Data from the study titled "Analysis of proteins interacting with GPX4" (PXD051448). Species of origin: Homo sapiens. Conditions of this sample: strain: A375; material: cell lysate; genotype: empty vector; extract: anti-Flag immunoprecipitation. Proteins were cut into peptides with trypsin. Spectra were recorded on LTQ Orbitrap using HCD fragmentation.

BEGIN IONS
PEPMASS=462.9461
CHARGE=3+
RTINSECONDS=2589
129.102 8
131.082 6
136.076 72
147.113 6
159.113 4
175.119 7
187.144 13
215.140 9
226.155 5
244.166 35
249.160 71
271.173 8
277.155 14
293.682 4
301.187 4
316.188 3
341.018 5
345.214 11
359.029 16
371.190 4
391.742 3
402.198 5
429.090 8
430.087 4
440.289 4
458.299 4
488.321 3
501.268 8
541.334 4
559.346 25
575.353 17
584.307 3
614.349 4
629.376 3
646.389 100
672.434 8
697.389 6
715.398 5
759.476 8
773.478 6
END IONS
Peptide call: [+57.0215]-TKDVLTITLTPK (confidence 60%); TK[+57.0215]DVLTITLTPK (confidence 5%); TKD[+57.0215]VLTITLTPK (confidence 5%)
Localization is not certain.
Interpreted peaks under the best match:
| m/z | ion |
|---|---|
| 129.102 | y_1-H2O |
| 131.082 | a_1 |
| 147.113 | y_1 |
| 226.155 | y_2-H2O |
| 244.166 | y_2 |
| 271.173 | y_5-H2O^2 |
| 316.188 | TIT internal |
| 345.214 | y_3 |
| 402.198 | b_3 |
| 440.289 | y_4-H2O |
| 458.299 | y_4 |
| 501.268 | b_4 |
| 541.334 | y_5-H2O |
| 559.346 | y_5 |
| 614.349 | b_5 |
| 672.434 | y_6 |
| 697.389 | b_6-H2O |
| 715.398 | b_6 |
| 773.478 | y_7 |